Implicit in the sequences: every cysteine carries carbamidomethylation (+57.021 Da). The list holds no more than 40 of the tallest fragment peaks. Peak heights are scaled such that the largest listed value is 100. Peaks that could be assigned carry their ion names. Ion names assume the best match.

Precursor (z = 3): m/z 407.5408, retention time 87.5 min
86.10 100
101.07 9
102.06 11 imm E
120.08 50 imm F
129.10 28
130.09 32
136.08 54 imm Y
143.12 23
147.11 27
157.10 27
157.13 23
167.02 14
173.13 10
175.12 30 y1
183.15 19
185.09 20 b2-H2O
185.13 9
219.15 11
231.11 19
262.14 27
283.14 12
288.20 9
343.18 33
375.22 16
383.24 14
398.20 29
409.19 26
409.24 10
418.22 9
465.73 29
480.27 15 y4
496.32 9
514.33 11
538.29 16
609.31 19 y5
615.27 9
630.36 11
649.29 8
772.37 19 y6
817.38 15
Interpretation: TTVFYEAPHR (fairly high, 90%)
Modifications: none | Molecular formula: C56H81N15O16 | Calculated monoisotopic mass: 1219.5986 Da | Precursor mass error: +1.6 ppm | Explained intensity: 25% | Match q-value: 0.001 | Precursor neutral mass: 1219.601 Da

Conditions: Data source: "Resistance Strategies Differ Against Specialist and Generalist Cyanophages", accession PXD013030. Experimental condition: organism: Synechococcus; treatment: cyanophage infection. The proteins underwent trypsin digestion. MS/MS on Q Exactive, fragmentation by HCD.